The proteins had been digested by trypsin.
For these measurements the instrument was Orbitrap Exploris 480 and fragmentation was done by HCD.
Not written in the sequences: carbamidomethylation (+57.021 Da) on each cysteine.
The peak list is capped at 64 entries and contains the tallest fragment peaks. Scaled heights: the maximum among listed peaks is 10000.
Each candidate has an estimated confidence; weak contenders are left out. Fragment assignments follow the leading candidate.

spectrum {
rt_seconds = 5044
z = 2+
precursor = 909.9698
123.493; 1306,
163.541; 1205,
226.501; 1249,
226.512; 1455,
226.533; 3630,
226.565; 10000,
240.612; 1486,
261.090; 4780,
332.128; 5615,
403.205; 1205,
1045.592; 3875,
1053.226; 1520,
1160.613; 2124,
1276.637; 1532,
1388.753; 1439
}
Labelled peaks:
b2	261.090
b3	332.128
y9	1045.592
y10	1160.613
y12	1388.753
Best match: MEAVLDDPYILINQGK - 0.90
Theoretical neutral mass: 1817.9233 Da
Bond coverage: 5 of 15
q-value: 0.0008
Precursor neutral mass: 1817.925 Da
Residues the ladder does not order: M1-E2, L5-D6, P8-K16